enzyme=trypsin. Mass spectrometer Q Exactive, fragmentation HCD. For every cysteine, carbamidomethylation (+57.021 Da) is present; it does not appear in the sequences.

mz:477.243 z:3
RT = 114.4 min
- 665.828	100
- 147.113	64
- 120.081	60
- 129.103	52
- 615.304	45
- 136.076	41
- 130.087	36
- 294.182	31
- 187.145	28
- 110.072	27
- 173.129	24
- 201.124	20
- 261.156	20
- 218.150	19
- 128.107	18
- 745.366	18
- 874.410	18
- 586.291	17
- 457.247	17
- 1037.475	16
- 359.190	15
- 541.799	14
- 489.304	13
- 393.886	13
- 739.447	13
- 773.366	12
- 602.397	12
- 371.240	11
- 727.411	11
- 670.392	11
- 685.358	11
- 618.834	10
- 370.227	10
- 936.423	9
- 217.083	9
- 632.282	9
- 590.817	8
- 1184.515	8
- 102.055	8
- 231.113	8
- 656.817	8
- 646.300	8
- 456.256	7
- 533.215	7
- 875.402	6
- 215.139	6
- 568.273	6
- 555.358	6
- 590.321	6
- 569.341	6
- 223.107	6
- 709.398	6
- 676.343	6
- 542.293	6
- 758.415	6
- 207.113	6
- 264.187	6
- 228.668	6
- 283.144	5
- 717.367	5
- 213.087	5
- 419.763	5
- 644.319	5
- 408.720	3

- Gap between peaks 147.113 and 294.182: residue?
  With a residue mass of 147.068, phenylalanine (F) matches the gap of 147.069.

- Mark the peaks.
  imm E 102.06, imm F 120.08, y1-H2O 129.10, y1-NH3 130.09, imm Y 136.08, y1 147.11, a2 173.13, b2 201.12, y2 294.18, y3 457.25, int TCRD 533.22, y4-H2O 568.27, y4 586.29, y9(2+) 615.30, b5 632.28, y10-H2O(2+) 656.82, y10(2+) 665.83, y5 685.36, b6 745.37

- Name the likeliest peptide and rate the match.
  VTCRDLVEYFK
Reliability: 99%
Runners-up: none in contention
Probable co-eluting peptide: TLRLADGPDEVHLSAIAK (4+), giving b2 215.14, y2 218.15, b3 371.24, y5 489.30, b6 670.39, b7 727.41, y7 739.45